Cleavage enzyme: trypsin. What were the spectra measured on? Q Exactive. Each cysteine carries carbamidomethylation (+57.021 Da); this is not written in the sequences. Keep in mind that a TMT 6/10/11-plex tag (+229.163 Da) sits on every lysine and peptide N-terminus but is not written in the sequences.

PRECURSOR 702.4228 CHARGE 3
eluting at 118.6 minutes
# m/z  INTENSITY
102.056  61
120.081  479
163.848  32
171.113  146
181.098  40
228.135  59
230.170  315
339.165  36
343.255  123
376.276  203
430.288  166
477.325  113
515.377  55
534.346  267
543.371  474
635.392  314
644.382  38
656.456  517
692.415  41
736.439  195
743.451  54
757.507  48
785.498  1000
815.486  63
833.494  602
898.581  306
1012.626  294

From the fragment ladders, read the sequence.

Converting the precursor at m/z 702.4228 (3+) to neutral mass gives 2104.247 Da.

Here is the y series, read from the C-terminus and starting from water plus a proton (19.018):
y1 376.276: +357.258 = K(+229.16)
y2 477.325: +101.049 = T
y3 534.346: +57.021 = G
y4 635.392: +101.046 = T
y5 736.439: +101.047 = T
y6 833.494: +97.055 = P
Taking the last y ion from MH+ leaves 1271.76 = a stretch of undetermined residues

b series, read from the N-terminus, beginning at a proton (1.007):
b1 343.255: +342.248 = L/I with the terminal +229.16
b2 430.288: +87.033 = S
b3 543.371: +113.083 = L/I
b4 656.456: +113.085 = L/I
b5 785.498: +129.042 = E
b6 898.581: +113.083 = L/I
b7 1012.626: +114.045 = N

b 1012.626 plus y 833.494 differs from the neutral mass plus two protons by 260.14 = a gap that may be F + L/I (this step gives no order)

These steps get as far as LSLLELN{260.14}PTTGTK, leaving the gaps open. L stands for leucine or isoleucine, which have the same mass.

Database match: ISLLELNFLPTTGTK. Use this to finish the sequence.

260.14 Da is FL, whose residues add up to 260.152.
Peptide mass: 2104.255 Da (calculated).

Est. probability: 99%
Marked peaks:
  376.276 y1
  477.325 y2
  534.346 y3
  635.392 y4
  736.439 y5
  833.494 y6
  343.255 b1
  430.288 b2
  543.371 b3
  656.456 b4
  785.498 b5
  898.581 b6
  1012.626 b7
  815.486 y6-H2O
  515.377 a3
  757.507 a5
  228.135 int(LN)
  102.056 E immonium
  120.081 F immonium
  230.170 tag ion